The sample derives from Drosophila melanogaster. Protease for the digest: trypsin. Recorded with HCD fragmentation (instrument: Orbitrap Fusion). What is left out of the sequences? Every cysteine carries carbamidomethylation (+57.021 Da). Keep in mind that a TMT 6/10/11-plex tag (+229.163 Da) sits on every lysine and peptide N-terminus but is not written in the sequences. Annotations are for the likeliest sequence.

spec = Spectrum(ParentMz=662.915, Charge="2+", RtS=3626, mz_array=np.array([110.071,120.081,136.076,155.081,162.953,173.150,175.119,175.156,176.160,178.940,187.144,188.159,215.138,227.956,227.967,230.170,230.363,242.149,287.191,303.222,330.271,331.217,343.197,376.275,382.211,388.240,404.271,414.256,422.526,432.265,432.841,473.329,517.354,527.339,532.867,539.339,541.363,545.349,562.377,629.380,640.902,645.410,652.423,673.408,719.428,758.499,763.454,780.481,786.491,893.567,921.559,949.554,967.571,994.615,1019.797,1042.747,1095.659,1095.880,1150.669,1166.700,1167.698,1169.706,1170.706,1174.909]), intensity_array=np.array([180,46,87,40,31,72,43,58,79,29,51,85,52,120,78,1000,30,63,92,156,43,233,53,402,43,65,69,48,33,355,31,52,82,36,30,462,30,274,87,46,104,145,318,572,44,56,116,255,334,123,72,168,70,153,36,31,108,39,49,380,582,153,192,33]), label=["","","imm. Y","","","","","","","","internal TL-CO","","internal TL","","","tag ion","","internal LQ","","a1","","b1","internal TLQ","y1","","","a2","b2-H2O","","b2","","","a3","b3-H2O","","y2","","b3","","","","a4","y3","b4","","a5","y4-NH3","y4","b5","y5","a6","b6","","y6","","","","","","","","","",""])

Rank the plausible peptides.
TTLQLYK
Match confidence: 99%

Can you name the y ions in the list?
y1, y2, y3, y4, y5 and y6.

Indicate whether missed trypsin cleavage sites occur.
Zero.